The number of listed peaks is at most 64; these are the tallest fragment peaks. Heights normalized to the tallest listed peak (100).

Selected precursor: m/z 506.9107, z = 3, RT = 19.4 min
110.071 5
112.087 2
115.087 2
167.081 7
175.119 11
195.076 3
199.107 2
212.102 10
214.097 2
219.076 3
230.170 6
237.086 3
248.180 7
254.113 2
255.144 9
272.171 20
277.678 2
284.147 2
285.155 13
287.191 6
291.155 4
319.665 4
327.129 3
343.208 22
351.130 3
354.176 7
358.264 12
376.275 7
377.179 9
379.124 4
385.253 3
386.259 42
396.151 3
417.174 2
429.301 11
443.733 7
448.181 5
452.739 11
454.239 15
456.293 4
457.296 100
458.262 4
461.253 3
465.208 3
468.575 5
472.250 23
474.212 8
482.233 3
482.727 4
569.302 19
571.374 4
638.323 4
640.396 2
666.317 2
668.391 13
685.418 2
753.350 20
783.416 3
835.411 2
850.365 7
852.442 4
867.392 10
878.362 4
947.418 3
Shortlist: {"[TMT6plex]-GVAPNDS[Phospho]PEAPR": "firm, 99%"}
PTMs: a TMT 6/10/11-plex tag on the N-terminus and phosphorylation on S7
Calculated monoisotopic mass: 1517.7078 Da
Bond coverage: 10 of 11
Measured neutral mass: 1517.710 Da
Residues whose order the peaks leave open: P4-N5
Explained peaks: [(175.119, "y1"), (272.171, "y2"), (343.208, "y3"), (472.250, "y4"), (569.302, "y5"), (285.155, "y5²⁺"), (287.191, "b1"), (386.259, "b2"), (457.296, "b3"), (668.391, "b5"), (783.416, "b6"), (255.144, "y2-NH3"), (454.239, "y4-H2O"), (638.323, "y6-H3PO4"), (319.665, "y6-H3PO4²⁺"), (753.350, "y7-H3PO4"), (377.179, "y7-H3PO4²⁺"), (867.392, "y8-H3PO4"), (482.727, "y9-H3PO4²⁺"), (852.442, "b7-H3PO4"), (358.264, "a2"), (429.301, "a3"), (640.396, "a5"), (212.102, "PN internal"), (327.129, "PND internal"), (112.087, "Imm-R-NH3"), (230.170, "tag ion")]

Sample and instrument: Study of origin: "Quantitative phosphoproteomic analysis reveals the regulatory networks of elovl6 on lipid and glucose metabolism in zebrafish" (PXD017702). Organism of origin: Danio rerio. Experimental condition: material: liver; extract: IMAC phosphopeptide enrichment; tmt mix: wild type and elovl6 knockout livers. Digestion enzyme: trypsin. Fragmentation: HCD; instrument: Q Exactive Plus.